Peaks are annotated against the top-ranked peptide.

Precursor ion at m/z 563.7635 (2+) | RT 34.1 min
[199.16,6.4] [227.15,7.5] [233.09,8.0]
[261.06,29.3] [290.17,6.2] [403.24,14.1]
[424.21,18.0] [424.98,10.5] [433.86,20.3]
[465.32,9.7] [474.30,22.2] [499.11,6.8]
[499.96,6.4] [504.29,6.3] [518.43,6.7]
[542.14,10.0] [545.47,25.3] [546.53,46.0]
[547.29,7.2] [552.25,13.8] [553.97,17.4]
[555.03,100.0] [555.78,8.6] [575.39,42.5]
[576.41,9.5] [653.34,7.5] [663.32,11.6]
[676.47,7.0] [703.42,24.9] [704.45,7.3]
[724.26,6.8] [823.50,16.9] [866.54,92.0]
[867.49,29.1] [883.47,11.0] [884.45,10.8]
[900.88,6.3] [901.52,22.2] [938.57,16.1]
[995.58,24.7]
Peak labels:
mz,ion
290.17,y2 +DR
403.24,y3 +L
474.30,y4 +A
575.39,y5 +T
703.42,y6 +Q
866.54,y7 +Y
433.86,y7^2
995.58,y8 +E
261.06,b2 +ME
424.21,b3 +Y
552.25,b4 +Q
653.34,b5 +T
724.26,b6 +A
233.09,a2
555.03,parent-H2O^2
576.41,y5 M+1
704.45,y6 M+1
867.49,y7 M+1
Assignment: MEYQTALDR
P(correct): 99%
Formula: C47H75N13O17S
Calculated monoisotopic mass: 1125.5125 Da
Precursor mass error: -0.0 ppm
Explained intensity: 63%
Bonds covered: 7 of 8
Residues whose order the peaks leave open: D8-R9

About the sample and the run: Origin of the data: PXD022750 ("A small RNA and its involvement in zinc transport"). Species sampled: Haloferax volcanii. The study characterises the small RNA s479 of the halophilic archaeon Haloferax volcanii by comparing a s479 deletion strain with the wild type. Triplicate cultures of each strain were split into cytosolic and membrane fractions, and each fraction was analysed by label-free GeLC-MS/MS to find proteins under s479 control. Conditions of this sample: strain: H66; genotype: wild type; material: cells; extract: cytosolic fraction; medium: Hv-Ca medium with uracil; time: exponential phase (OD650 0.6-0.74). For digestion, trypsin was used. The spectra come from LTQ Orbitrap Velos, and fragmentation was by CID. Fragment m/z values are accurate only to about 0.5.